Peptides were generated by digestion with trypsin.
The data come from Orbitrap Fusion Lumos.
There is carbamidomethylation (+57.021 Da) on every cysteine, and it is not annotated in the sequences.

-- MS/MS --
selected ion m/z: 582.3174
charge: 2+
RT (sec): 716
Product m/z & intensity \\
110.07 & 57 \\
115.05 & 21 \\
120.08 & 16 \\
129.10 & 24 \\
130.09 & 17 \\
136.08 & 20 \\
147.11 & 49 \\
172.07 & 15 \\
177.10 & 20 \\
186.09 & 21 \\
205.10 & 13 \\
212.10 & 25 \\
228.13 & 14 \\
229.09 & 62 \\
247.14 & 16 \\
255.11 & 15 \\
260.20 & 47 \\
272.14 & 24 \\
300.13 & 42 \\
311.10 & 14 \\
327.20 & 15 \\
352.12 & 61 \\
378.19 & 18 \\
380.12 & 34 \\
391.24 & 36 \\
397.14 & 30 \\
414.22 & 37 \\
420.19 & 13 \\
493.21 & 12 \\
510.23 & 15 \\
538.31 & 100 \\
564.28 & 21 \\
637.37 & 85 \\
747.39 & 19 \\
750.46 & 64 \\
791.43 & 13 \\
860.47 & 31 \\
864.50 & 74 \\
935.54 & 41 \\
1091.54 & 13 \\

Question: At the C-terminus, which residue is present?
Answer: K = lysine.

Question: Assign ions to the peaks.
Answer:
b2+: 115.05
imm(F): 120.08
y1-H2O+: 129.10
y1-NH3+: 130.09
y1+: 147.11
internal-GN: 172.07
internal-NA: 186.09
internal-NL: 228.13
b3+: 229.09
internal-VF: 247.14
y2+: 260.20
a4+: 272.14
b4+: 300.13
internal-NLV: 327.20
internal-VFM: 378.19
y3+: 391.24
b5-NH3+: 397.14
b6-NH3+: 510.23
y4+: 538.31
y5+: 637.37
y6+: 750.46
y7+: 864.50
y8+: 935.54

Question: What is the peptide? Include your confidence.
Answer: GGNANLVFMLK (prob. 0.99)

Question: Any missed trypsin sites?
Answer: None.

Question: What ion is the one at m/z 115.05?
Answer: That peak, m/z 115.05, is b2+: the first 2 residues (GG), charge 1+.

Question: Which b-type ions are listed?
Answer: b2, b3 and b4.

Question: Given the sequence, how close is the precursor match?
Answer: The calculated m/z comes out at 582.3157, for an error of +2.9 ppm.